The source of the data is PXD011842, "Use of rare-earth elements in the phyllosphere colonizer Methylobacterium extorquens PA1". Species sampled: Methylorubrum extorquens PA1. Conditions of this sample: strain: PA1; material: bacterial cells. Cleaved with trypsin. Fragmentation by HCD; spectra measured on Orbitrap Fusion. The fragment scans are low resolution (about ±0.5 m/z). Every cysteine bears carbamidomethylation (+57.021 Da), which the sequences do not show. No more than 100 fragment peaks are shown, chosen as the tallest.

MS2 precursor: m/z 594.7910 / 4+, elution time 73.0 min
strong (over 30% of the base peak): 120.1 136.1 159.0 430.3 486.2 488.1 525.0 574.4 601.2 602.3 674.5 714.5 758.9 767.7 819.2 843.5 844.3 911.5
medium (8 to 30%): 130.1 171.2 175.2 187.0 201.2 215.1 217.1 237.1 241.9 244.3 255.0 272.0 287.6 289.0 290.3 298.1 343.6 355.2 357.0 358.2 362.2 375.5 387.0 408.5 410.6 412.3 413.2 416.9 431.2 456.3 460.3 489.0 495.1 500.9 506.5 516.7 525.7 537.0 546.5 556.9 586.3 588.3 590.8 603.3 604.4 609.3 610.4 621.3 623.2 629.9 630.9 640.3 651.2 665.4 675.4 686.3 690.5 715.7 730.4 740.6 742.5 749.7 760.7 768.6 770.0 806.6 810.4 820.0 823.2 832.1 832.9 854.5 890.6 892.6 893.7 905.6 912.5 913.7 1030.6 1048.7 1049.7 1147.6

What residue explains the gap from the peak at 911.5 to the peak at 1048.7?
The difference is 137.2, which corresponds to histidine (H), residue mass 137.1.

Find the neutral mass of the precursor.
2375.135 Da, from (m/z − 1.00728) × 4.

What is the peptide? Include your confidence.
TRDDLLEWAEVHGNFYGTPR - very strong

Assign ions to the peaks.
y13²⁺ (767.7), b5 (601.2), b6 (714.5), y8 (911.5), b7 (843.5), y4 (430.3), y12²⁺ (674.5), y9²⁺ (525.0), Imm-W (159.0), y10²⁺ (574.4), b4 (488.1), b5+i (602.3), Imm-Y (136.1), Imm-F (120.1), b14²⁺ (819.2), b7+i (844.3), y8+i (912.5), y2 (272.0), y9 (1048.7), b15²⁺ (892.6), y10 (1147.6), b3-H2O or y3-H2O (355.2), y4+i (431.2), y14²⁺ (832.1), y4-H2O (412.3), y1 (175.2), y9+i (1049.7), y7 (854.5), b4+i (489.0)